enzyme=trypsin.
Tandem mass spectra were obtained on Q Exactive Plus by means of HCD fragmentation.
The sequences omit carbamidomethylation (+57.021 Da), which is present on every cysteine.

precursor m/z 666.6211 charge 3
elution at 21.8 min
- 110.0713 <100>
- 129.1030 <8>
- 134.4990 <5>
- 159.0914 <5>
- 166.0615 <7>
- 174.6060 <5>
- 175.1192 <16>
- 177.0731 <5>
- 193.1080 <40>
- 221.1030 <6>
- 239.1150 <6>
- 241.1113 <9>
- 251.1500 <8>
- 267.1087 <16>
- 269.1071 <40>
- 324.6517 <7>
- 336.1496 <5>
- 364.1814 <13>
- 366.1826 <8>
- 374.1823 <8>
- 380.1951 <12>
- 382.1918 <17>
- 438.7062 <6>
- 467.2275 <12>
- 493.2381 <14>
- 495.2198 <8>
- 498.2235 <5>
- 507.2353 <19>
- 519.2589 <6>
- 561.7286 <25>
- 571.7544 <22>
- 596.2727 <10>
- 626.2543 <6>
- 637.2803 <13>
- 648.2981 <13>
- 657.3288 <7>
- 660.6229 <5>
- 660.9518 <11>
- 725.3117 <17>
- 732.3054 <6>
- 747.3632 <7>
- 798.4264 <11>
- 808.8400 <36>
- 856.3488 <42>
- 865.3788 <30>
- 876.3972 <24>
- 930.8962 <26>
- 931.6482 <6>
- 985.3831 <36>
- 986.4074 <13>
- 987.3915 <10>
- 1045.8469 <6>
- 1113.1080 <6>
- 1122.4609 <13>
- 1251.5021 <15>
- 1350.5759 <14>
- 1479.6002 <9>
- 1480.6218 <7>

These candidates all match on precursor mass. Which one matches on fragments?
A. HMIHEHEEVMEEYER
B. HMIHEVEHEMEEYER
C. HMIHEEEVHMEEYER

Candidate B.

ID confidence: very strong
Fragment ions:
  175.12 y1
  467.23 y3
  596.27 y4
  725.31 y5
  856.35 y6
  985.38 y7
  1122.46 y8
  561.73 y8++
  1251.50 y9
  626.25 y9++
  1350.58 y10
  1479.60 y11
  808.84 y12++
  865.38 y13++
  930.90 y14++
  269.11 b2
  382.19 b3
  519.26 b4
  648.30 b5
  324.65 b5++
  747.36 b6
  374.18 b6++
  876.40 b7
  438.71 b7++
  507.24 b8++
  571.75 b9++
  637.28 b10++
  364.18 b3-H2O
  498.22 b8-H2O++
  241.11 a2
  660.62 p-H2O+++
  660.95 p-NH3+++
  239.12 internal HE-CO
  251.15 internal IH
  267.11 internal HE
  380.20 internal IHE
  495.22 internal HEVE
  110.07 imm. H